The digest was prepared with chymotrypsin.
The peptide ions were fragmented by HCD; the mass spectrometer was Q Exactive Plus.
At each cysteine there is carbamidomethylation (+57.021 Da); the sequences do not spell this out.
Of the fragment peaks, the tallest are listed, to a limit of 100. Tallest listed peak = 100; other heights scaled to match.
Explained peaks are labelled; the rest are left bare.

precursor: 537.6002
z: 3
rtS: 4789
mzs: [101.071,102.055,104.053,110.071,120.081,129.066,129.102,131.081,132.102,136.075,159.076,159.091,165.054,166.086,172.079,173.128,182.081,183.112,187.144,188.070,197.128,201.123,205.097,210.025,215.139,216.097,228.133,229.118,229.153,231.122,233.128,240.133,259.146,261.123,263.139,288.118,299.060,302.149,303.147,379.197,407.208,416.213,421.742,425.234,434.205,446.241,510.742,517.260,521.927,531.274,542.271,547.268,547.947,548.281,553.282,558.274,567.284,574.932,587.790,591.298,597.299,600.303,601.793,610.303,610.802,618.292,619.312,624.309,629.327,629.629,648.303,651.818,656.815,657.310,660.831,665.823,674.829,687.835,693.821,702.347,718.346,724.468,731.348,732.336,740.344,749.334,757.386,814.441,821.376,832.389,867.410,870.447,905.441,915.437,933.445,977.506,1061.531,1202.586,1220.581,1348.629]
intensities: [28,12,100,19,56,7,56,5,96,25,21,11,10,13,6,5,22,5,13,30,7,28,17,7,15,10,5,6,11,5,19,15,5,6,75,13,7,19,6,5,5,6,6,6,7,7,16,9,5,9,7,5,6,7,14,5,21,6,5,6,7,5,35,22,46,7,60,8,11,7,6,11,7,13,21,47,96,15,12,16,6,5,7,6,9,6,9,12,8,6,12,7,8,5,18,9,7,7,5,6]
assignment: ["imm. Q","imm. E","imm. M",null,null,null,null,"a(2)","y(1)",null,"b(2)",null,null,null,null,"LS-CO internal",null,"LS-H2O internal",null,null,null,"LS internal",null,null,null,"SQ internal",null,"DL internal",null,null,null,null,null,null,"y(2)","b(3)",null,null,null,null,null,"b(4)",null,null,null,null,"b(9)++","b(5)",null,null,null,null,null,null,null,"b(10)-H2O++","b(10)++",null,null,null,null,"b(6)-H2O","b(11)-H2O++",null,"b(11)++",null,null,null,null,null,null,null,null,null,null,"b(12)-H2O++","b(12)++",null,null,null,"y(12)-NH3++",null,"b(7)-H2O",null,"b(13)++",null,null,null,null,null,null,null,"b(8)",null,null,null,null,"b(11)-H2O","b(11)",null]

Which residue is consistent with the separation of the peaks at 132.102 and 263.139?
Subtraction gives 131.037, which matches the residue mass of methionine (M) (131.040).

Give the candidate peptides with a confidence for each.
TGEKTTMRDLSQML
Certainty: 99%
Next best: none

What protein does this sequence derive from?
Syntaxin-binding protein 1 (STXBP1, P61764), residues 318 to 331.

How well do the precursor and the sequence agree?
Referenced to the computed m/z of 537.6007, the error is -1.0 ppm.

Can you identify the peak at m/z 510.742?
Identity of m/z 510.742: b(9)++ - the first 9 residues (TGEKTTMRD), charge 2+.

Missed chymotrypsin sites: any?
Cleavage did not occur after L10; the total is 1.